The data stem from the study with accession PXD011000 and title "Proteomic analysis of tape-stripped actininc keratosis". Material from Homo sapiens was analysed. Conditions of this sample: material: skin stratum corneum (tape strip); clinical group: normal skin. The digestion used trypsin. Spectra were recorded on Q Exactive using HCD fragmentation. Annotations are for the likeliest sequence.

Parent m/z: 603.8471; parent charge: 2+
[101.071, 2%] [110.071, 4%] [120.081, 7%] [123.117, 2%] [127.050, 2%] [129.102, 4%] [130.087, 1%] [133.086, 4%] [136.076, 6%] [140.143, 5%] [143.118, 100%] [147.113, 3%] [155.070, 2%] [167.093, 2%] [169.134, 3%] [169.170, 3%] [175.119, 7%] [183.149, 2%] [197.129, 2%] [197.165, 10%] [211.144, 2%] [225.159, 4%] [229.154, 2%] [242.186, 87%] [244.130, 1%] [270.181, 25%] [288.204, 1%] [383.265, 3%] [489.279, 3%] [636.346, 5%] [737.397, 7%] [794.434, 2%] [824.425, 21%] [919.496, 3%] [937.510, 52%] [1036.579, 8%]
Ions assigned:
y1	175.119
y2	288.204
y4	489.279
y5	636.346
y6	737.397
y7	824.425
y8	937.510
y9	1036.579
b2	270.181
b3	383.265
b8	919.496
a1	143.118
a2	242.186
F immonium	120.081
Possible sequences:
1) (+57.02)-LVLSTFSNIR (strong)
Chemical formula: C54H91N15O16; Precursor error: +2.3 ppm; Intensity explained: 83%; Backbone bonds with an ion: 8 of 9; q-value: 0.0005; Protein: Protein POF1B (POF1B, Q8WVV4); Organism: Homo sapiens; Precursor neutral mass: 1205.680 Da; Stretches of unproven order: S7-N8